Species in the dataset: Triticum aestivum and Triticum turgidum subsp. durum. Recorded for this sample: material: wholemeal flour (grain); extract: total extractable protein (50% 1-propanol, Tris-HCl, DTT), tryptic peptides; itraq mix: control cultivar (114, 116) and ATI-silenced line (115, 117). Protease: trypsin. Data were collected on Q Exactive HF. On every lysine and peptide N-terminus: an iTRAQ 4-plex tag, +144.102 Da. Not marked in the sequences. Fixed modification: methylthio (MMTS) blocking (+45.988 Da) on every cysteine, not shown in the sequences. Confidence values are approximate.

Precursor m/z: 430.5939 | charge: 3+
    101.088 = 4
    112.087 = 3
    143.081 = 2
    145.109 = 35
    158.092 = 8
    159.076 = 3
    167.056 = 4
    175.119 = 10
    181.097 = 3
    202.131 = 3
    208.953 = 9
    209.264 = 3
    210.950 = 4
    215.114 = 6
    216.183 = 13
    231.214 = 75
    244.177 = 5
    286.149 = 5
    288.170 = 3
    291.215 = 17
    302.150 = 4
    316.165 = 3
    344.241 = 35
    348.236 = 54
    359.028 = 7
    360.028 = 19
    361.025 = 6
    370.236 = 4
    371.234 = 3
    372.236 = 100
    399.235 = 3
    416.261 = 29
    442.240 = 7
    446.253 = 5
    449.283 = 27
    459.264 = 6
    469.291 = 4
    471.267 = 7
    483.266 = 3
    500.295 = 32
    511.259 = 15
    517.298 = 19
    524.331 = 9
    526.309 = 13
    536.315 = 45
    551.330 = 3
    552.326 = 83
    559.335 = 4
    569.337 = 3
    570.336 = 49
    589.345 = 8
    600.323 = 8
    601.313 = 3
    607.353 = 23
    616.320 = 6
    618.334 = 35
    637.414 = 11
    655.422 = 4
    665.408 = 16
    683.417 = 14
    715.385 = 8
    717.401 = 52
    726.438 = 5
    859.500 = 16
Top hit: GGIPTLASTGK 99%
Theoretical neutral mass: 1288.7594 Da
Intensity explained: 51%
Cleavages seen: 9 of 10
Measured neutral mass: 1288.760 Da
Order not fixed by the main ion series: G2-I3
Peak labels: 372.24: b3; 552.33: b5-18; 348.24: y2; 570.34: b5; 536.32: y4; 145.11: whole tag; 344.24: a3; 449.28: y3; 607.35: y5; 291.22: y1; 665.41: b6-18; 683.42: b6; 589.35: y5-18; 655.42: a6; 469.29: b4; 202.13: b1; 159.08: internal AS